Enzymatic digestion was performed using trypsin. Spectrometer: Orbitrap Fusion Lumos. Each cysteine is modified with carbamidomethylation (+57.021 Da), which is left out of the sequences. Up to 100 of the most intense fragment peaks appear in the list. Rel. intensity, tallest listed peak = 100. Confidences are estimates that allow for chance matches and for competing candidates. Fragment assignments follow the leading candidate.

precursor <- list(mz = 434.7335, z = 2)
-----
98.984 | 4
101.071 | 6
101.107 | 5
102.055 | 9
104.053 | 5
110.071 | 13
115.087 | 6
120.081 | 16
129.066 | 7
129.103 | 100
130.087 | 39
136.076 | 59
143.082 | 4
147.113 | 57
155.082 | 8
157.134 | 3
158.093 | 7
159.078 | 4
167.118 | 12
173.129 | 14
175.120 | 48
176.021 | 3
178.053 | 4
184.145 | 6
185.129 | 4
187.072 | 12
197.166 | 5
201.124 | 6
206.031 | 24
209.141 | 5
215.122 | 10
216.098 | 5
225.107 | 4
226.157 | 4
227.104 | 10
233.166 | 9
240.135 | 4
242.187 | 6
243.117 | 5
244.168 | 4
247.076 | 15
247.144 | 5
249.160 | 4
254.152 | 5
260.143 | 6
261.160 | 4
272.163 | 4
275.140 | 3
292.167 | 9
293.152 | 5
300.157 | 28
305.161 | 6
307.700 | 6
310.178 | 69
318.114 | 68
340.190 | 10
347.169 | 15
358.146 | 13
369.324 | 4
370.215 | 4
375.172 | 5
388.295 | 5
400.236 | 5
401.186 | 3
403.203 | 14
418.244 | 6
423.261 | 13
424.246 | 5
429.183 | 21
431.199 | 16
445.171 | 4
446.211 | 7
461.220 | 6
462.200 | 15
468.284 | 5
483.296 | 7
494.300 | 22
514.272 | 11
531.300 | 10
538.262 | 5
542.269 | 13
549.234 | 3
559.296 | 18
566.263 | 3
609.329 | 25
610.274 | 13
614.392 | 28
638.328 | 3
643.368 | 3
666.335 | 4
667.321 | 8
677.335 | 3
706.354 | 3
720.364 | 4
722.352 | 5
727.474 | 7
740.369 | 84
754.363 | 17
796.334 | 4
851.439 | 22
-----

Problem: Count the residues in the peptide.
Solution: 7 residues.

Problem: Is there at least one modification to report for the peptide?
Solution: No.

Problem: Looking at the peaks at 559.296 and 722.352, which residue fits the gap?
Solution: The difference is 163.056, which corresponds to tyrosine (Y), residue mass 163.063.

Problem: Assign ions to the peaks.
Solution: 147.11 [y1], 310.18 [y2], 423.26 [y3], 494.30 [y4], 609.33 [y5], 305.16 [y5(2+)], 740.37 [y6], 260.14 [b2], 375.17 [b3], 446.21 [b4], 559.30 [b5], 722.35 [b6], 129.10 [y1-18], 130.09 [y1-17], 292.17 [y2-18], 293.15 [y2-17], 243.12 [b2-17], 358.15 [b3-17], 429.18 [b4-17], 542.27 [b5-17], 101.11 [a1], 531.30 [a5], 300.16 [int(DAL)], 318.11 [int(MDA)], 431.20 [int(MDAL)], 104.05 [Imm-M], 136.08 [Imm-Y]

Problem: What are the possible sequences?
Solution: KMDALYK, very strong

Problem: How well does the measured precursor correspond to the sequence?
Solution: Computed m/z 434.7335, giving 0.0 ppm error.